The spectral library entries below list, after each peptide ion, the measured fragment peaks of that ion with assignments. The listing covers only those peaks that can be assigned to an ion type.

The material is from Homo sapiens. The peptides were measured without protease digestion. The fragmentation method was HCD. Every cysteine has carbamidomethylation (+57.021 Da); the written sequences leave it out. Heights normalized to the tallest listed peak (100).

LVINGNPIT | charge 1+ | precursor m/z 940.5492
183.149 10 internal PI-CO
211.144 15 internal PI
213.160 11 b2
228.133 7 internal IN
286.114 14 internal NGN
326.244 7 b3
330.202 60 y3
382.209 10 internal GNPI
384.224 8 internal VING
399.198 38 internal INGN
444.246 17 y4
480.280 11 b5-NH3
497.307 9 b5
583.355 15 a6
594.324 66 b6-NH3
611.350 100 b6
615.309 16 y6
691.382 13 b7-NH3
708.401 20 b7
711.369 10 y7-NH3
728.394 22 y7
793.492 6 a8
804.461 11 b8-NH3
821.487 23 b8
How sure: high, 99%